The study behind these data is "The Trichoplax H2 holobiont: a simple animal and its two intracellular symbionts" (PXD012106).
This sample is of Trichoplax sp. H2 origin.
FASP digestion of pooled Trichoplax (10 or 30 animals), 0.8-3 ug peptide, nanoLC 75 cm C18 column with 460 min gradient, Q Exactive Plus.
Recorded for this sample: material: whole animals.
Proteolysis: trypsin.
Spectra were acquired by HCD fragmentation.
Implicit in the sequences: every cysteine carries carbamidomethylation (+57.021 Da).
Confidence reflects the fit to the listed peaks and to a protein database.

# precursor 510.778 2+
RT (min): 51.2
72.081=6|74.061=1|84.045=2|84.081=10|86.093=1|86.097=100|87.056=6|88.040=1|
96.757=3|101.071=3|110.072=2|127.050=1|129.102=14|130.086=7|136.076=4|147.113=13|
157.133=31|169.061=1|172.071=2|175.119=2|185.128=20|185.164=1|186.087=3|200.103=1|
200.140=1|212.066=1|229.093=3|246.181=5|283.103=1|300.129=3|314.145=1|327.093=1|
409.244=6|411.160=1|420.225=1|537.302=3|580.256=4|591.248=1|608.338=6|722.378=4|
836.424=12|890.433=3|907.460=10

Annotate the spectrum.
147.113 y1, 246.181 y2, 409.244 y3, 537.302 y4, 608.338 y5, 722.378 y6, 836.424 y7, 907.460 y8, 185.128 b2, 129.102 y1-H2O, 130.086 y1-NH3, 890.433 y8-NH3, 157.133 a2, 186.087 int AN, 200.103 int AQ, 229.093 int NN, 300.129 int ANN, 314.145 int NAQ, 72.081 immonium V, 84.045 immonium Q-NH3, 84.081 immonium K-NH3, 86.097 immonium L/I, 87.056 immonium N, 101.071 immonium Q, 136.076 immonium Y

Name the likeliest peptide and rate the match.
1. IANNAQYVK (almost certain)

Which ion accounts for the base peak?
The peak at m/z 86.097 is assigned to immonium L/I, which represents the immonium ion of leucine or isoleucine.